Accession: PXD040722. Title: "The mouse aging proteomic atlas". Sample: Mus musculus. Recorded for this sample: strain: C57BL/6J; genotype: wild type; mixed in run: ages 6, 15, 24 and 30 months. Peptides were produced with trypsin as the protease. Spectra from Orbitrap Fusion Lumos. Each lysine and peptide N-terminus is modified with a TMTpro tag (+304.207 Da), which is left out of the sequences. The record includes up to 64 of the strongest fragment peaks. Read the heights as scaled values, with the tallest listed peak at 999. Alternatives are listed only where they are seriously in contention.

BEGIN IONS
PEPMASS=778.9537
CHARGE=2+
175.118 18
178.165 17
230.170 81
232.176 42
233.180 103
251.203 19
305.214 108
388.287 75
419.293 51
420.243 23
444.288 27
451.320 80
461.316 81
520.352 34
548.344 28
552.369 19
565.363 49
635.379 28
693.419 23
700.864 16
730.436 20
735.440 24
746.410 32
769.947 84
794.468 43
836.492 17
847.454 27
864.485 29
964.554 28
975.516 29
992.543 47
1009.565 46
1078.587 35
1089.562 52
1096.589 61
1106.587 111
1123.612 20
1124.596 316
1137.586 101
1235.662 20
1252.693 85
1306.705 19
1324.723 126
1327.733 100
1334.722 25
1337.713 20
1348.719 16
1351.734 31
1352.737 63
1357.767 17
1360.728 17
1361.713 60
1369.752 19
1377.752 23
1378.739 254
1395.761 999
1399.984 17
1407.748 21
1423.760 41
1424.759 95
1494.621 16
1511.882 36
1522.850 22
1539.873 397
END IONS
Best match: RSSQTQNK
P(correct): 99%
Formula: C52[13C]14H115N17[15N]4O21; Explained intensity: 23%; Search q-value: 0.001; Protein match: Protein SET (Set, Q9EQU5); Position in protein: 181-188; Organism: Mus musculus; Order not fixed by the main ion series: none
Ion assignments: intact tag = 305.214; y1 = 451.320; b1 = 461.316; a2 = 520.352; b2 = 548.344; y2 = 565.363; b3 = 635.379; y3 = 693.419; b4-NH3 = 746.410; precursor-H2O++ = 769.947; y4 = 794.468; a5 = 836.492; b5-NH3 = 847.454; b5 = 864.485; a6 = 964.554; b6-NH3 = 975.516; b6 = 992.543; y6 = 1009.565; y7-H2O = 1078.587; b7-NH3 = 1089.562; y7 = 1096.589; b7 = 1106.587